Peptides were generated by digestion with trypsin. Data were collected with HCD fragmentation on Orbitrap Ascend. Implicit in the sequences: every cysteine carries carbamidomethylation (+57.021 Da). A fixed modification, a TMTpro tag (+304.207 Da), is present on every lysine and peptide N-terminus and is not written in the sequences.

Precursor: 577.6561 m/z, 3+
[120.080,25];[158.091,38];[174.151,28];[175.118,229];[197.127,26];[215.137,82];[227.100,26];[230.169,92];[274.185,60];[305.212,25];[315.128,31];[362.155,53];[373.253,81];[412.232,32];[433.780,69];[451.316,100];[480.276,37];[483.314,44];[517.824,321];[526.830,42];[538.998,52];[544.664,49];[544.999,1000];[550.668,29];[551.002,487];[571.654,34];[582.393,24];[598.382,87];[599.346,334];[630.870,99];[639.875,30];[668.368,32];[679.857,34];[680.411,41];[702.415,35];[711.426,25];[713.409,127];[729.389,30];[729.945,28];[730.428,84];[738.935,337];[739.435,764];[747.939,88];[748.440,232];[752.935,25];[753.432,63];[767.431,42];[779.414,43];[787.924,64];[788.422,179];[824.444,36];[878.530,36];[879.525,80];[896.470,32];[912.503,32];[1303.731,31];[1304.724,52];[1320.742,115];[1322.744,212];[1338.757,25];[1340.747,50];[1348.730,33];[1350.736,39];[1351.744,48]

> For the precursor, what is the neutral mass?
It is 1729.946 Da, since (m/z − 1.00728) × 3 gives that value.

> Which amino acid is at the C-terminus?
Arginine, symbol R.

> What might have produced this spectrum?
KEVS[Phospho]PEVVR 99%

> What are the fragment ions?
158.091 (y1-NH3), 175.118 (y1), 274.185 (y2), 305.212 (cleaved tag), 373.253 (y3), 433.780 (b2^2+), 483.314 (b3^2+), 517.824 (b4-H3PO4^2+), 544.999 (precursor-H3PO4^3+), 571.654 (precursor-H2O^3+), 599.346 (y5), 630.870 (b6-H3PO4^2+), 668.368 (y6-H3PO4), 679.857 (b6^2+), 680.411 (b7-H3PO4^2+), 729.389 (b7^2+), 729.945 (b8-H3PO4^2+), 767.431 (y7-H3PO4), 896.470 (y8-H3PO4)

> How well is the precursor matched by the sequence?
Calc. m/z 577.6614, error -9.2 ppm.

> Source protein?
Zinc finger CCCH domain-containing protein 13 (ZC3H13, Q5T200, Homo sapiens), residues 195 to 203 (other genes whose proteins hold it: 1).

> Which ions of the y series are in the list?
y1, y2, y3 and y5.

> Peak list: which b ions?
b2, b3, b6 and b7.